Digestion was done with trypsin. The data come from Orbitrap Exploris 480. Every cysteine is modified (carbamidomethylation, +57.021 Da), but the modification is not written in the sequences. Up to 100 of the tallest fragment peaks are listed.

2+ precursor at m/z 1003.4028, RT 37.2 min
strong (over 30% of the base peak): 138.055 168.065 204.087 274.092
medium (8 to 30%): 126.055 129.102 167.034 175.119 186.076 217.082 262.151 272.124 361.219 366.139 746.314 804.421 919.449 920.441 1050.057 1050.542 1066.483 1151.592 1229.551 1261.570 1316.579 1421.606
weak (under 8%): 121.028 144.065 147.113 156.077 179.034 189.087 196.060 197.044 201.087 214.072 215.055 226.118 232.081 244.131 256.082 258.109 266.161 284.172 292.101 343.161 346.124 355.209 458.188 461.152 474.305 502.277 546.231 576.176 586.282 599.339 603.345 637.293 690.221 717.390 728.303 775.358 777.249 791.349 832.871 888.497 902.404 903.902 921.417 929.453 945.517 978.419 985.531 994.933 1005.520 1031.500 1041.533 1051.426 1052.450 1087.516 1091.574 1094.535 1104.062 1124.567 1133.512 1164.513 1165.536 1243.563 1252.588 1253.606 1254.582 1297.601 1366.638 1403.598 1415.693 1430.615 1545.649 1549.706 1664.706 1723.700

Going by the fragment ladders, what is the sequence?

The precursor ion at m/z 1003.4028 carries charge 2+, so its neutral mass is 2004.791 Da.

Series: y; read from: C-terminus; start: water plus a proton (19.018):
y1 175.119: +156.101 = R
y2 262.151: +87.032 = S
y3 361.219: +99.068 = V
y4 474.305: +113.086 = L/I
y5 603.345: +129.040 = E
y6 717.390: +114.045 = N
y7 804.421: +87.031 = S
y8 919.449: +115.028 = D
y9 1066.483: +147.034 = M(+15.99)
y10 1229.551: +163.068 = Y
y11 1316.579: +87.028 = S
y12 1430.615: +114.036 = N
y13 1545.649: +115.034 = D
Going from the last y ion to the whole peptide (MH+): 460.15 = a gap, not read here

b ladder, starting at 1.007 for a proton, read from the N-terminus:
b2 217.082: +216.075 = a mass that would fit D + T, or E + S
b3 346.124: +129.042 = E
b4 461.152: +115.028 = D
b5 576.176: +115.024 = D
b6 690.221: +114.045 = N
b7 777.249: +87.028 = S

The steps fix <216.075>EDDNSYM[Oxidation]DSNELVSR, where a mass stands for residues that they leave open. L = Leu or Ile.

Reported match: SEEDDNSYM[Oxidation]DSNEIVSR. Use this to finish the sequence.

- SE: calculated 216.075, observed 216.075
Whole peptide: calculated 2004.785 Da, measured 2004.791.

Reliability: 99%
Assigned peaks: {"y1": 175.119, "a2": 189.087, "b2": 217.082, "y2": 262.151, "b3": 346.124, "y3": 361.219, "b4": 461.152, "y4": 474.305, "b5": 576.176, "y5": 603.345, "b6": 690.221, "y6": 717.390, "b7": 777.249, "y7": 804.421, "y8": 919.449, "y9": 1066.483, "y10": 1229.551, "y11-CH4SO": 1252.588, "y11": 1316.579, "y12": 1430.615, "y13": 1545.649}